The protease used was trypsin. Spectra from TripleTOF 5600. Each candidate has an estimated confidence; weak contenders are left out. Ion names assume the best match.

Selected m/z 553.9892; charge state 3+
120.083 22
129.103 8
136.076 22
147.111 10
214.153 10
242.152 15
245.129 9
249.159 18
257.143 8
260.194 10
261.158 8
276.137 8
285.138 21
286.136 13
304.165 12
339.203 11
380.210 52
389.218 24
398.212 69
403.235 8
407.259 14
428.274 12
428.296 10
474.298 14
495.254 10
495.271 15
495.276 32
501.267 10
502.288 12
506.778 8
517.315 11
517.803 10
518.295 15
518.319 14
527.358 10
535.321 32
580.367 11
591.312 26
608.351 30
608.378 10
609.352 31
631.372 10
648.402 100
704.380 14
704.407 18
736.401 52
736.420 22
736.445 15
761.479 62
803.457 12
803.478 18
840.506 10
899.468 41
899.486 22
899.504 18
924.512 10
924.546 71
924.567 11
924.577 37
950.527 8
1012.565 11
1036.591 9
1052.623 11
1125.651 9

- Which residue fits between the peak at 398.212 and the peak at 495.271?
  Taking the difference yields 97.059, in agreement with proline (P), residue mass 97.053.

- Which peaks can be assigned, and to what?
  147.111 y1, 260.194 y2, 407.259 y3, 535.321 y4, 648.402 y5, 761.479 y6, 924.546 y7, 1052.623 y8, 285.138 b2, 398.212 b3, 495.271 b4, 608.351 b5, 736.420 b6, 899.486 b7, 1012.565 b8, 506.778 b8(2+), 1125.651 b9, 518.295 y4-NH3, 631.372 y5-NH3, 380.210 b3-H2O, 257.143 a2, 261.158 internal-FI, 339.203 internal-PLQ, 389.218 internal-LQF, 120.083 immonium F, 136.076 immonium Y

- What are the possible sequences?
  HFIPLQYILQFLK
Assignment confidence: 99%

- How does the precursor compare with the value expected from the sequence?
  The calculated m/z equals 553.9922; accordingly, the error equals -5.5 ppm.

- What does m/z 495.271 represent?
  m/z: 495.271 | Ion: b4 | Description: the first 4 residues (HFIP), charge 1+